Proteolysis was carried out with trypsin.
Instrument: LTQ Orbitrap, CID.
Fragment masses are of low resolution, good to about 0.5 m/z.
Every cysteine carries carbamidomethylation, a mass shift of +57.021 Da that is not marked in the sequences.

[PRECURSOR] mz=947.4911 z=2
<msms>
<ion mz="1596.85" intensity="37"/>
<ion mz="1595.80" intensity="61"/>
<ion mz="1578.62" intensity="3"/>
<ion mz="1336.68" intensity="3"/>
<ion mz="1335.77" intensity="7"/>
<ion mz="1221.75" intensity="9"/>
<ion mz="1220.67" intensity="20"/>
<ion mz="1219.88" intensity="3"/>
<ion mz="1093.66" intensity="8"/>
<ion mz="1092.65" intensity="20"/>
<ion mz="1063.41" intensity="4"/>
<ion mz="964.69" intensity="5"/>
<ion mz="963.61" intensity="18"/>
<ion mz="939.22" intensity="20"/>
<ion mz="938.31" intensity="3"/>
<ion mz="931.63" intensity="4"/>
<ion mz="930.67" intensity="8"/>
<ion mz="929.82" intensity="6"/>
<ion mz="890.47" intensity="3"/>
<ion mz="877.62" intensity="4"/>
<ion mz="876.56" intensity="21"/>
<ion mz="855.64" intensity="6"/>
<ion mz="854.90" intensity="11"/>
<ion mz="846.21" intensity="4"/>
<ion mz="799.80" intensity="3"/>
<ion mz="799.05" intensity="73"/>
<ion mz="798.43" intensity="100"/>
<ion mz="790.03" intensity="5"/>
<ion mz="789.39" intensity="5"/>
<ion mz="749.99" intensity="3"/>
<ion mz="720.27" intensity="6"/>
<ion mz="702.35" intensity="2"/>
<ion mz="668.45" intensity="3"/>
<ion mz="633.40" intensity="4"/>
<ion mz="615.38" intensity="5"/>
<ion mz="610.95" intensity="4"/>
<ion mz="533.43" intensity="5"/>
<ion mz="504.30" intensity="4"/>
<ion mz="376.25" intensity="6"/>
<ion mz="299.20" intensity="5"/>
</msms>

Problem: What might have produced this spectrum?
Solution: NAIPYDKESPFVTSGIR (confidence 0.99)

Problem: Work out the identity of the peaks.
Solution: 533.43 y5, 876.56 y8, 963.61 y9, 1092.65 y10, 1220.67 y11, 610.95 y11^2, 1335.77 y12, 668.45 y12^2, 749.99 y13^2, 1595.80 y14, 798.43 y14^2, 854.90 y15^2, 890.47 y16^2, 299.20 b3, 615.38 y6-NH3, 877.62 y8 iso1, 964.69 y9 iso1, 1093.66 y10 iso1, 1221.75 y11 iso1, 1336.68 y12 iso1, 1596.85 y14 iso1

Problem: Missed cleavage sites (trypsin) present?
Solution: Total missed: 1 (after K7).

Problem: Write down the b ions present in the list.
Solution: b3.